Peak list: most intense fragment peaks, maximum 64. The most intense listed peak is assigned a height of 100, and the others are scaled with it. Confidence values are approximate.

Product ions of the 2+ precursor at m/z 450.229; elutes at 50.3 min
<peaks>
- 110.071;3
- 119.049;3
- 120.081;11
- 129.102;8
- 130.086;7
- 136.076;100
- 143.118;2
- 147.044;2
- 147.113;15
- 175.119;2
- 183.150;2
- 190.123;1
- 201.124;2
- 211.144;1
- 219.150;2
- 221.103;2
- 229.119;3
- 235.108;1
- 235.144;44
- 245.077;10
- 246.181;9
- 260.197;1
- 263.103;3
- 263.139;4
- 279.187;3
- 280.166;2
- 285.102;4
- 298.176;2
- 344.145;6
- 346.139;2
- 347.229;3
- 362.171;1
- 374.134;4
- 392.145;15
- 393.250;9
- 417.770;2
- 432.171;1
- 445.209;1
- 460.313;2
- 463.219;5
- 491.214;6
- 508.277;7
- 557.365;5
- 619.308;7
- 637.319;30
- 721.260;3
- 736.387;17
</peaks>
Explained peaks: 136.076 immonium Y; 235.144 a2; 637.319 y5; 736.387 y6; 392.145 internal EDF; 147.113 y1; 120.081 immonium F; 245.077 internal ED; 246.181 y2; 393.250 y3; 129.102 y1-H2O; 619.308 y5-H2O; 508.277 y4; 130.086 y1-NH3; 344.145 internal VED; 491.214 internal VEDF; 263.139 b2; 374.134 internal EDF-H2O; 263.103 internal DF; 229.119 internal VE; 201.124 internal VE-CO; 235.108 internal DF-CO; 362.171 internal DFV
Putative peptide: YVEDFVK - 99%
Modified residues: none
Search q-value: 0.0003
From protein: Ribulose-phosphate 3-epimerase (rpe, A0A857DIW6)
Taxon: Dehalobacter restrictus
Precursor neutral mass: 898.443 Da
Likely co-fragmented peptide: M[Oxidation]HFSSDAPLSIK (3+), giving 260.197 y2; 285.102 b2; 347.229 y3; 432.171 b3; 460.313 y4; 557.365 y5; 721.260 b6

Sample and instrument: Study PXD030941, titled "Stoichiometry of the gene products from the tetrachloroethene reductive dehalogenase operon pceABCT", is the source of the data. The sample under study is from Dehalobacter restrictus. Digest: trypsin. Precursors were fragmented using HCD; instrument: Orbitrap Exploris 480.